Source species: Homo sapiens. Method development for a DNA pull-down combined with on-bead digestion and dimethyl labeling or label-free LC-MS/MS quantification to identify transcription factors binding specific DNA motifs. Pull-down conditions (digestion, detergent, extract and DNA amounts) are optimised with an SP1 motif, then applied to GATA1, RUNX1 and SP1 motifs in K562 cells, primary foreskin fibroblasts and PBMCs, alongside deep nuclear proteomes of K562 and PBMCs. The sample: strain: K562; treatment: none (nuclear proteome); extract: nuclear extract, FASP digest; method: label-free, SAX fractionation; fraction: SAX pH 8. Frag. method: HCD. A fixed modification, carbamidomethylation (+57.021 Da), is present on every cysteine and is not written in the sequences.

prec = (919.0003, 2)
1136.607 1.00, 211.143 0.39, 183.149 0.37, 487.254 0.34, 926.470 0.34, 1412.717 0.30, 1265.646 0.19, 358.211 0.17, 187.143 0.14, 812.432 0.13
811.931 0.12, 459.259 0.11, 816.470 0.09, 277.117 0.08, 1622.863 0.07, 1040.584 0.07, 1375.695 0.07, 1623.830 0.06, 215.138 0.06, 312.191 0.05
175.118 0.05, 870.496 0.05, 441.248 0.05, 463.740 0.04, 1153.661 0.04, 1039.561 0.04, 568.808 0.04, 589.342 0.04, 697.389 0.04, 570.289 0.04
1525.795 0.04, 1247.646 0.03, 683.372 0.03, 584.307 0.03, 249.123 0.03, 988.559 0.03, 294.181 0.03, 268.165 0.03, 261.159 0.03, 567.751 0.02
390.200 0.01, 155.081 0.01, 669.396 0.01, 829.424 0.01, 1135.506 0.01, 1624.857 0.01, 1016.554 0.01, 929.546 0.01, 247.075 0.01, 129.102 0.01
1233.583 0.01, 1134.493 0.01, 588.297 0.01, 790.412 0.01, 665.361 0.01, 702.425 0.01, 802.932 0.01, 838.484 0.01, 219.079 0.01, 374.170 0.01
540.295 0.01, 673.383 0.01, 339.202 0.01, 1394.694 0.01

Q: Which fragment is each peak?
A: 175.12 is y1 +R, 829.42 is y6, 926.47 is y7 +P, 463.74 is y7^2, 1039.56 is y8 +L, 1136.61 is y9 +P, 568.81 is y9^2, 1265.65 is y10 +E, 1412.72 is y11 +F, 1525.80 is y12 +I, 1622.86 is y13 +P, 811.93 is y13^2, 215.14 is b2 +TI, 312.19 is b3 +P, 1247.65 is y10-H2O, 1394.69 is y11-H2O, 802.93 is y13-H2O^2, 294.18 is b3-H2O, 683.37 is b6-H2O, 187.14 is a2, 183.15 is int IP-CO, 211.14 is int IP, 249.12 is int FE-CO, 261.16 is int IF, 277.12 is int FE, 358.21 is int PIF, 374.17 is int FEP, 390.20 is int IFE, 487.25 is int PIFE, 584.31 is int PIFEP, 697.39 is int PIFEPL, 812.43 is y13^2 13C

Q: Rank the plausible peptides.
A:
  TIPIFEPLPSQYYIR (prob. 99%)